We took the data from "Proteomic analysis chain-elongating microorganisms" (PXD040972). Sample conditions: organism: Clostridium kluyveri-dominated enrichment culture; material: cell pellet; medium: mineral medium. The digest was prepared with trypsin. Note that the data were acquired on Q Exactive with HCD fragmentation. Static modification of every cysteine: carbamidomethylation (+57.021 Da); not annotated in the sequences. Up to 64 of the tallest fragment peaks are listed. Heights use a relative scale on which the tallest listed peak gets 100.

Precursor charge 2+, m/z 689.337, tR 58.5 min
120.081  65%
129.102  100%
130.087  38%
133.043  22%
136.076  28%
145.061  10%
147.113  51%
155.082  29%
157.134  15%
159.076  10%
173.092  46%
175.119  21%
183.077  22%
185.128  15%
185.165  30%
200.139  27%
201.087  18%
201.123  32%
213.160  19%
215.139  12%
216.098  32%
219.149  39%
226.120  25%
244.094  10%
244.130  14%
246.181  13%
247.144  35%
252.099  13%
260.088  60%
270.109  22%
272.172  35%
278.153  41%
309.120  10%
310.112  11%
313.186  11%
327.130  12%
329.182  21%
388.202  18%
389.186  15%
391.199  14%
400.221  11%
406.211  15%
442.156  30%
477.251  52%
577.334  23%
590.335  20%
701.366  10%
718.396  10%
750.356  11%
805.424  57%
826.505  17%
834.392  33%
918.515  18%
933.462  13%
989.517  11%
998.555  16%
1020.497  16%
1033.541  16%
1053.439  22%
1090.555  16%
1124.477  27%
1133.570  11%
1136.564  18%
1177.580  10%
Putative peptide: EASGDISQIAQMK
Confidence: 99%
Modifications: none
Intensity explained: 50%
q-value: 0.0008
Order not shown by the fragments: E1-A2
Marked peaks:
ion	m/z
y1	147.113
y2	278.153
y3	406.211
y4	477.251
y5	590.335
y6	718.396
y7	805.424
y8	918.515
y9	1033.541
y10	1090.555
y11	1177.580
b2	201.087
y1-H2O	129.102
y1-NH3	130.087
y3-H2O	388.202
y3-NH3	389.186
y6-NH3	701.366
b2-H2O	183.077
b3-H2O	270.109
b4-H2O	327.130
b5-H2O	442.156
a2	173.092
internal-ASG	216.098
internal-SGD	260.088
internal-QIA	313.186
internal-ISQ	329.182
internal-SQIA	400.221